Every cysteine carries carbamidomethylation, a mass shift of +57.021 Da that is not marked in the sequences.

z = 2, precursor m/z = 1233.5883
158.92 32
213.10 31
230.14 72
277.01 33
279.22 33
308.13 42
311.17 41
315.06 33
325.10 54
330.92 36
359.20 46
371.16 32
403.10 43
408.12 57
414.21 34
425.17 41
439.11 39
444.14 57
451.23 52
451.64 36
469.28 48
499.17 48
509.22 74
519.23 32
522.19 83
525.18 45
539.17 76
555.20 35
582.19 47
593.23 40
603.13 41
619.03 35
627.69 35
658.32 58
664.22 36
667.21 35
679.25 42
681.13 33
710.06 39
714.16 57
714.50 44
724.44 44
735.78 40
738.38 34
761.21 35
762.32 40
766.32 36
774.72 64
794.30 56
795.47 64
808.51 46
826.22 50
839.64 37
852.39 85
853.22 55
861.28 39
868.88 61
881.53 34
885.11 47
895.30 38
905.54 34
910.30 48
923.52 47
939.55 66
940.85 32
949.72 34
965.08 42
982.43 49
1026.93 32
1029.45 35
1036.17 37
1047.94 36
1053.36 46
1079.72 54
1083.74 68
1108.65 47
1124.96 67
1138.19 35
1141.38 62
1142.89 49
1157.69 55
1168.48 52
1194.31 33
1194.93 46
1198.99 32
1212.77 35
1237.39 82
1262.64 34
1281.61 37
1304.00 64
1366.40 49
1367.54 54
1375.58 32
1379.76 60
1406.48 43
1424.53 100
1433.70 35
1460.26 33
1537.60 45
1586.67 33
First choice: TQEQLNNTIGSLNNSGAMAAFER
Certainty: very high, 99%
Alternatives: none found
Elemental formula: C101H164N32O38S; Precursor error: +0.6 ppm; Matched intensity: 20%; Bonds covered: 14 of 22; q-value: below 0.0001; Source protein: Phage shock protein A, PspA (Tery_4081, Q10XD4); Position in protein: 148-170
Ions assigned:
| m/z | ion |
|---|---|
| 451.23 | y(3) |
| 522.19 | y(4) |
| 593.23 | y(5) |
| 724.44 | y(6) |
| 795.47 | y(7) |
| 852.39 | y(8) |
| 939.55 | y(9) |
| 1053.36 | y(10) |
| 1367.54 | y(13) |
| 1424.53 | y(14) |
| 1537.60 | y(15) |
| 230.14 | b(2) |
| 359.20 | b(3) |
| 714.16 | b(6) |
| 853.22 | y(8) isotope |

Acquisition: This one is from Trichodesmium erythraeum IMS101. Conditions of this sample: strain: IMS101. Proteins were cut into peptides with trypsin. The data come from Orbitrap Fusion. The fragment scans are low resolution (about ±0.5 m/z).